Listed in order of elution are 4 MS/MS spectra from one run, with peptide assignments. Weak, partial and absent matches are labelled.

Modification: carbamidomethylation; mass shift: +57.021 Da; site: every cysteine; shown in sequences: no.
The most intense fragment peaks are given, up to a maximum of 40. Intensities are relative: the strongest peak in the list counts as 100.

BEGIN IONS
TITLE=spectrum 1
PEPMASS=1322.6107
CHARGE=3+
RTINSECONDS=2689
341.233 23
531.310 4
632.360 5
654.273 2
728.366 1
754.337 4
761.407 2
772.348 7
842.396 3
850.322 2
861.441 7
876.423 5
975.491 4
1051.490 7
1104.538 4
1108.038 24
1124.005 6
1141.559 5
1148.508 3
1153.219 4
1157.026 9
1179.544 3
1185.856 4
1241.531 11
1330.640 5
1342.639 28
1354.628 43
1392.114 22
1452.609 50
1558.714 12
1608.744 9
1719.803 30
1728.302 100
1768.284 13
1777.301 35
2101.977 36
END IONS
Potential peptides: no reliable match

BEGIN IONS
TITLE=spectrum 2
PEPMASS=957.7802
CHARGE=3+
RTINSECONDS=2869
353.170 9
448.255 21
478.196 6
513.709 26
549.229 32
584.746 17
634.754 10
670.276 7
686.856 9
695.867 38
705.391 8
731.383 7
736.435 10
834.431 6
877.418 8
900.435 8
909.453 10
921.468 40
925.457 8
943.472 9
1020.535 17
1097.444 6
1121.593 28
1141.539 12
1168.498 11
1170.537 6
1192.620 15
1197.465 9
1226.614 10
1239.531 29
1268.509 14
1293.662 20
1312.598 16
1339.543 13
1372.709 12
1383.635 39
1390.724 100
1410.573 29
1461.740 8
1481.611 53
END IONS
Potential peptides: unidentified

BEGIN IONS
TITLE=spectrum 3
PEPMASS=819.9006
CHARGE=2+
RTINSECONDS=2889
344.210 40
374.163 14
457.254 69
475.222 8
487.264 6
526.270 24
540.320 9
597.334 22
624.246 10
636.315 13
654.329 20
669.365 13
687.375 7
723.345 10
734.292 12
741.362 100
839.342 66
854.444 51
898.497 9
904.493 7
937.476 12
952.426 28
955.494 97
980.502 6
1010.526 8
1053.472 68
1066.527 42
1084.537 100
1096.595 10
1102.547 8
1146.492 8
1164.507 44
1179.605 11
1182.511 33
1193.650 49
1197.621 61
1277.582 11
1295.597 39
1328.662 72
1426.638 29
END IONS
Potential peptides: unidentified

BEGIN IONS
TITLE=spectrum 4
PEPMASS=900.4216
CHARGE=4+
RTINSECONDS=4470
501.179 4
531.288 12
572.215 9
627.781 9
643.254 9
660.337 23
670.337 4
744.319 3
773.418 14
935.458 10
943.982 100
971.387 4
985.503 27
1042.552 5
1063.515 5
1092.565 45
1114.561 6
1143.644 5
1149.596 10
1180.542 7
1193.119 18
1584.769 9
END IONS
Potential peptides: {"YFDDEFTAQSITIT[+79.9663]PPDRYDSLGLLELDQR": "low"}
Fragment ions: {"y4": 531.29, "y5": 660.34, "y6": 773.42, "y10": 1143.64, "y16(2+)": 943.98, "y16-NH3(2+)": 935.46, "y17-H3PO4(2+)": 985.50, "y19-H3PO4(2+)": 1092.57, "b8-H2O": 971.39}

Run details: Sample species: Homo sapiens. Conditions of this sample: strain: P31/FUJ; material: acute myeloid leukaemia cell line cells; health: acute myeloid leukaemia; treatment: cytarabine; dose: 2 µM; time: 6 h; extract: phosphopeptide enrichment (TiO2). The proteins underwent trypsin digestion. MS instrument: Q Exactive.